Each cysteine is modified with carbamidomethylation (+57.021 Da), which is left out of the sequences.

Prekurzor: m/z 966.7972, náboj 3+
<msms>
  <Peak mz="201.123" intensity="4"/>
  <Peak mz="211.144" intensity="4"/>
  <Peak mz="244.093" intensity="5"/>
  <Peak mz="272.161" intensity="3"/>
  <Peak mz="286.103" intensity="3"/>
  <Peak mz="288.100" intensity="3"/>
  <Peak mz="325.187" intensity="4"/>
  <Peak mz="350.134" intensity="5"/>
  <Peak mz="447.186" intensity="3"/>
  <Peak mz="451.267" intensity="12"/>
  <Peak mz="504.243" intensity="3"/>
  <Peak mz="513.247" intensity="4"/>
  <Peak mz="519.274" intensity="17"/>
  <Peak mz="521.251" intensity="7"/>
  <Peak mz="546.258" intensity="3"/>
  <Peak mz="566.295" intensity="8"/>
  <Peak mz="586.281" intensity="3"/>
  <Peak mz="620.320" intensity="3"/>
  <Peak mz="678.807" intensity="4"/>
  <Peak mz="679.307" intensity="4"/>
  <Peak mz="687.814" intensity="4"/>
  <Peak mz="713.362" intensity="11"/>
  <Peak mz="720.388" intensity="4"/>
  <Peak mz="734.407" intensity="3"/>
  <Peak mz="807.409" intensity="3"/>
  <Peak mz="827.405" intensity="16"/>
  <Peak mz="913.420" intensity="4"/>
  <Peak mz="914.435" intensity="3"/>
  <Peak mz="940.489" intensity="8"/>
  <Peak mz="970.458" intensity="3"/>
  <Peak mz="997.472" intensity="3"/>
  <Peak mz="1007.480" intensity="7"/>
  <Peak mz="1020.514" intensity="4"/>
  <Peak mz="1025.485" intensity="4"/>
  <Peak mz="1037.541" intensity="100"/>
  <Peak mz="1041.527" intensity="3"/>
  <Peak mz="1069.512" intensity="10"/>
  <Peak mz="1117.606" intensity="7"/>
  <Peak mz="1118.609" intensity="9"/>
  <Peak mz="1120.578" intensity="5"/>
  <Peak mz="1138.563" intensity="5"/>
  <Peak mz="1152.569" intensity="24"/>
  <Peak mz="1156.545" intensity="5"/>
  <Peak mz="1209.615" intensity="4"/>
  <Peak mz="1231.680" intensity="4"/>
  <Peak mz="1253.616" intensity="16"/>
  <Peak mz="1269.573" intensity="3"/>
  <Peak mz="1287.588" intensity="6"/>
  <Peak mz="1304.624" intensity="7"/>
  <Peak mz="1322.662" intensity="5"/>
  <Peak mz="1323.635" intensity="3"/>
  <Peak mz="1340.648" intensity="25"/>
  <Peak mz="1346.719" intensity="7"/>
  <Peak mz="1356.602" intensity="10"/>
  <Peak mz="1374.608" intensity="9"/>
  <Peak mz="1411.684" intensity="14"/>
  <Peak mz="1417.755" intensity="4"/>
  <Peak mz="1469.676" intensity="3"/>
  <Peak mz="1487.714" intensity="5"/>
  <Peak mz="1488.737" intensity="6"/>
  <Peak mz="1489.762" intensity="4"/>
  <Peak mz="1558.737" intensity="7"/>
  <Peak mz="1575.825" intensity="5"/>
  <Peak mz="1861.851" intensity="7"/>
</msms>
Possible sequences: {"ADYPVVMHGVSMSLASTDPLNFDYLR": "confident, 99%"}
Elemental formula: C129H196N32O40S2; Mass error: -1.0 ppm; Source protein: UPF0276 protein EHO51_09560 (EHO51_09560, A0A3G8M835); Protein positions: 54-79; Stretches of unproven order: A1-Y3, V6-H8, G9-V10, Y24-R26
Fragment assignments: 201.123: int SL, 211.144: int PL, 272.161: int SLA, 325.187: int PLN, 350.134: b3, 447.186: b4, 451.267: y3, 519.274: y8++, 546.258: b5, 566.295: y4, 678.807: b13-H2O++, 679.307: b13-H2O++ iso1, 687.814: b13++, 713.362: y5, 827.405: y6, 913.420: b8, 940.489: y7, 1020.514: y8-NH3, 1037.541: y8, 1069.512: b10, 1152.569: y9, 1156.545: b11, 1253.616: y10, 1269.573: b12-H2O, 1287.588: b12, 1340.648: y11, 1356.602: b13-H2O, 1374.608: b13, 1411.684: y12, 1487.714: b14, 1558.737: b15, 1861.851: b18

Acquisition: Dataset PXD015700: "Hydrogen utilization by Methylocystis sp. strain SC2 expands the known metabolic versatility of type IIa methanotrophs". Organism of origin: Methylocystis hydrogenophila. Sample details: strain: SC2; material: cells. Protein digestion was performed with trypsin. Recorded on Q Exactive.